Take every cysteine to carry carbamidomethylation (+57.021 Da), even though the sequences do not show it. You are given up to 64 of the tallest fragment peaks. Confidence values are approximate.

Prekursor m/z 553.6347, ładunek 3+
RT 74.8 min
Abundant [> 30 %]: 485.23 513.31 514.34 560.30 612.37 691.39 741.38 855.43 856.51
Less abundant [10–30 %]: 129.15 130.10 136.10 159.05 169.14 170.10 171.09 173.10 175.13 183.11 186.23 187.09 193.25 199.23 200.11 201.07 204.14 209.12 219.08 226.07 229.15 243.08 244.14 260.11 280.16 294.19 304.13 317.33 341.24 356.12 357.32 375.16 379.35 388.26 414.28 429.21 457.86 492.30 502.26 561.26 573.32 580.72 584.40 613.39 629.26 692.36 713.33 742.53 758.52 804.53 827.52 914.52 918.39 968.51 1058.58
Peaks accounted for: [(129.15, "a1 or y1-18"), (187.09, "y2-17"), (200.11, "a2"), (204.14, "y2"), (317.33, "y3"), (388.26, "y4"), (414.28, "b4"), (485.23, "b9(2+) or y5-18"), (513.31, "b5"), (514.34, "b5 iso1"), (560.30, "y6"), (561.26, "y6 iso1"), (584.40, "a6"), (612.37, "b6"), (613.39, "b6 iso1"), (691.39, "y7"), (692.36, "y7 iso1"), (741.38, "b7"), (742.53, "b7 iso1"), (804.53, "y8"), (855.43, "b8"), (856.51, "b8 iso1"), (918.39, "y9"), (968.51, "b9")]
Leading candidate: RAVSVVENLMGDALGK, 99%
Precursor mass error: +0.1 ppm | Bonds covered: 10 of 15 | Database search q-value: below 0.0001 | Precursor neutral mass: 1657.882 Da

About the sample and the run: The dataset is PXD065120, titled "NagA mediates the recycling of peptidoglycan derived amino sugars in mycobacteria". The origin of the sample is Mycolicibacterium smegmatis. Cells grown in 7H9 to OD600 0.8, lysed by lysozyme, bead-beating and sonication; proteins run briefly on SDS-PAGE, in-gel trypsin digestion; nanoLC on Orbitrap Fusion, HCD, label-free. The sample: material: whole cells; medium: Middlebrook 7H9; time: mid-exponential phase (OD600 0.8); genotype: nagA deletion mutant. Digestion: trypsin. The instrument used was Orbitrap Fusion. Fragments were measured at unit resolution, so match them within 0.5 m/z.